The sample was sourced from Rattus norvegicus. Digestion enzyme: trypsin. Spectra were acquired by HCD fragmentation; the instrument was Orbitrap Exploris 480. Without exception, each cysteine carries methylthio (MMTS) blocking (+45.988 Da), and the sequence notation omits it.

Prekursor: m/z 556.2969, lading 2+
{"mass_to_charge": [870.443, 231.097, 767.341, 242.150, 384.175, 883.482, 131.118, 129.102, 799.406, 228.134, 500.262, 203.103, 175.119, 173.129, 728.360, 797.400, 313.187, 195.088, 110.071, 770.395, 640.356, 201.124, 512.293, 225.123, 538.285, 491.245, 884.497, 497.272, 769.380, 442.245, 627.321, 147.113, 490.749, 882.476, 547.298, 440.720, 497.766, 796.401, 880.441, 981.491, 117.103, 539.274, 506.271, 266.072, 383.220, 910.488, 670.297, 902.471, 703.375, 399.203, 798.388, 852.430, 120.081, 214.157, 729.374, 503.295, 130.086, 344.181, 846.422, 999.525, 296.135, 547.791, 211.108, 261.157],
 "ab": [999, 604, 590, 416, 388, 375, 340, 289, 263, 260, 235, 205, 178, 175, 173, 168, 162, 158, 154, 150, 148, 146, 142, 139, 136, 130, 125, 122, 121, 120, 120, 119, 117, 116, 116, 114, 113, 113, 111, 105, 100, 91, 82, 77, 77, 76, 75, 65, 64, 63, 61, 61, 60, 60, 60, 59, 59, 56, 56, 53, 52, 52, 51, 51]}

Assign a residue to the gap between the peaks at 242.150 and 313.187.
Observed 71.037, residue mass 71.037, matched to alanine (A).

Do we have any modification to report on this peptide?
No modifications to list.

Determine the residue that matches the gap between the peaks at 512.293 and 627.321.
Between the peaks lies a gap of 115.028, matching aspartate (D), for which the residue mass is 115.027.

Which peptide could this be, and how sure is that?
{"LQAATDSIHR": "99%"}

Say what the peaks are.
imm H 110.071, y1 175.119, a2 214.157, b2-NH3 225.123, b2 242.150, b3 313.187, y9-H2O²⁺ 490.749, y9-NH3²⁺ 491.245, y4 512.293, y5 627.321, b7-NH3 670.297, y7 799.406, y8-H2O 852.430, y8 870.443

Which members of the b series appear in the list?
b2 and b3.

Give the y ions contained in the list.
y1, y4, y5, y7 and y8.

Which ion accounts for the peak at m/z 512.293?
m/z 512.293 is y4: the last 4 residues (SIHR), charge 1+.